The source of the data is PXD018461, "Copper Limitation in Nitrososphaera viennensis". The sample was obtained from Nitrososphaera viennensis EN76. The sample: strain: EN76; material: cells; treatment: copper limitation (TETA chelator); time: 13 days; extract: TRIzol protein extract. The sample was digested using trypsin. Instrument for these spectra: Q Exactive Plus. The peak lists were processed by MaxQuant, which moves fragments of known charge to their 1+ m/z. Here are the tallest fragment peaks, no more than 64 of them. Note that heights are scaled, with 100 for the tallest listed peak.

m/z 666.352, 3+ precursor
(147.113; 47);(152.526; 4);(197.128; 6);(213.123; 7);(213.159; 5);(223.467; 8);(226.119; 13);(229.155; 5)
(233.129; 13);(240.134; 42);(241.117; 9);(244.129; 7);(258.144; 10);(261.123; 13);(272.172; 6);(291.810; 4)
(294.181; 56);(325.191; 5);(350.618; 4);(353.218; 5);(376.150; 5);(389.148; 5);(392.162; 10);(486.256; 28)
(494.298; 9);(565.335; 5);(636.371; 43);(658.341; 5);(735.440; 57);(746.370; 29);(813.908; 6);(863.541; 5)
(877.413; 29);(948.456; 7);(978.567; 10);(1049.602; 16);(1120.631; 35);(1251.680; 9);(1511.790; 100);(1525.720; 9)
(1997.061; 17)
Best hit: KEIDPYMAADKVAASLFK
Reliability: 0.99
Molecular formula: C91H145N21O27S; Theoretical neutral mass: 1996.0339 Da; Explained intensity: 86%; Bond coverage: 14 of 17; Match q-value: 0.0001; From protein: ABC transporter, ATP-binding protein (NVIE_2925, A0A060HVQ6); Species: Nitrososphaera viennensis; Precursor neutral mass: 1996.034 Da; Order not fixed by the main ion series: K1-E2, P5-Y6, S15-L16
Peak assignments: {"147.113": "y1", "233.129": "int(PY-28)", "240.134": "b2-18", "241.117": "b2-17", "244.129": "int(DK)", "258.144": "b2", "261.123": "int(PY)", "294.181": "y2", "353.218": "b3-18", "376.150": "int(DPY)", "389.148": "int(MAAD)", "392.162": "int(PYM)", "486.256": "b4", "494.298": "y4", "565.335": "y5", "636.371": "y6", "735.440": "y7", "746.370": "b6", "813.908": "y15^2", "863.541": "y8", "877.413": "b7", "948.456": "b8", "978.567": "y9", "1049.602": "y10", "1120.631": "y11", "1251.680": "y12", "1511.790": "y14"}